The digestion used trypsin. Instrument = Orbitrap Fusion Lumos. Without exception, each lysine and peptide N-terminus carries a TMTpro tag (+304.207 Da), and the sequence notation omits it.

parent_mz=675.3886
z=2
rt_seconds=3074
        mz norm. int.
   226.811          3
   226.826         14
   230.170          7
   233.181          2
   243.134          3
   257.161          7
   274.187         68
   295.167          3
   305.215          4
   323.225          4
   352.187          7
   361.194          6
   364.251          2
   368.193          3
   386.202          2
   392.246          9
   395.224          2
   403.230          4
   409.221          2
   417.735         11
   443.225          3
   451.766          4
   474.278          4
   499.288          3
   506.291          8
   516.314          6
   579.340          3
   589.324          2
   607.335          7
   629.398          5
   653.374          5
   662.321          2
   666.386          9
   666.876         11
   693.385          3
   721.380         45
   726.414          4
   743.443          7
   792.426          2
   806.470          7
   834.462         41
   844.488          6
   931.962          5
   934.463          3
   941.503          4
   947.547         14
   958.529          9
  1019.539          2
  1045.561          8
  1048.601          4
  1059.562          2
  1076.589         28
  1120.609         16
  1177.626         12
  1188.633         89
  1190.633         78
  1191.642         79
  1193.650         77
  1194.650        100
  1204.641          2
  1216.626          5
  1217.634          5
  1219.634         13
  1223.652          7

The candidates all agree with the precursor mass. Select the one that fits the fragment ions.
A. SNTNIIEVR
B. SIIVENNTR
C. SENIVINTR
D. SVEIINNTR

A - SNTNIIEVR. For the b and y ions, the match counts are 14 for A, 2 for B, 2 for C and 2 for D.

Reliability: 99%
Identified fragments: 257.161 = y2-NH3, 274.187 = y2, 305.215 = intact tag, 364.251 = a1, 386.202 = y3-NH3, 392.246 = b1, 403.230 = y3, 443.225 = internal NTNI, 499.288 = y4-NH3, 506.291 = b2, 516.314 = y4, 579.340 = a3, 589.324 = b3-H2O, 607.335 = b3, 629.398 = y5, 666.386 = prec-H2O++, 666.876 = prec-NH3++, 693.385 = a4, 721.380 = b4, 726.414 = y6-NH3, 743.443 = y6, 806.470 = a5, 834.462 = b5, 844.488 = y7, 941.503 = y8-NH3, 947.547 = b6, 958.529 = y8, 1048.601 = a7, 1059.562 = b7-NH3, 1076.589 = b7